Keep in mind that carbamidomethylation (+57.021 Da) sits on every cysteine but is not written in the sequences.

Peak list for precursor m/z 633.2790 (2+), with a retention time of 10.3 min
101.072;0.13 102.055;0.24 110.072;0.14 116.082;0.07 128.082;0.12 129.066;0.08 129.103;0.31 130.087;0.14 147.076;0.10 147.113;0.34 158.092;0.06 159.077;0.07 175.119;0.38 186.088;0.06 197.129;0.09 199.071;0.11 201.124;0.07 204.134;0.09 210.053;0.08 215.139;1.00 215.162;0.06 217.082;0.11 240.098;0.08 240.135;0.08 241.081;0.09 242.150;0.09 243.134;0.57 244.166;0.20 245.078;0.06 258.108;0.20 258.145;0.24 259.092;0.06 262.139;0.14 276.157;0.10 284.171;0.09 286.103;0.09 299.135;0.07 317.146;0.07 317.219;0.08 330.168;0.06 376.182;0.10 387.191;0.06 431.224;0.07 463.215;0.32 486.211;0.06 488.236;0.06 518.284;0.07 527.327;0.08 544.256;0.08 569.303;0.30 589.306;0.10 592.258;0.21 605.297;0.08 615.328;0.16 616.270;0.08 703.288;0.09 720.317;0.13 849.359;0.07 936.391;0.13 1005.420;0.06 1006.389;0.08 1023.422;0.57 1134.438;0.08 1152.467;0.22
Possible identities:
1. IESSEQESNDK [99%]
Mods: none
Elemental formula: C49H80N14O25
Bonds covered: 10 of 10
Source protein: Rho-associated protein kinase let-502 (let-502, P92199)
Order taken from the database: none
Peak labels:
* 147.113 = y1
* 262.139 = y2
* 376.182 = y3
* 463.215 = y4
* 592.258 = y5
* 720.317 = y6
* 849.359 = y7
* 936.391 = y8
* 1023.422 = y9
* 1152.467 = y10
* 243.134 = b2
* 330.168 = b3
* 129.103 = y1-H2O
* 130.087 = y1-NH3
* 703.288 = y6-NH3
* 1005.420 = y9-H2O
* 1006.389 = y9-NH3
* 215.139 = a2
* 199.071 = int ES-H2O
* 217.082 = int ES
* 240.098 = int EQ-H2O
* 258.108 = int EQ
* 101.072 = immonium Q
* 102.055 = immonium E

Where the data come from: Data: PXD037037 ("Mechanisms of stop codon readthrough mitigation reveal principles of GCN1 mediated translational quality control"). The study's record names Caenorhabditis elegans and Homo sapiens. Digest: trypsin. Setup: Q Exactive HF, HCD.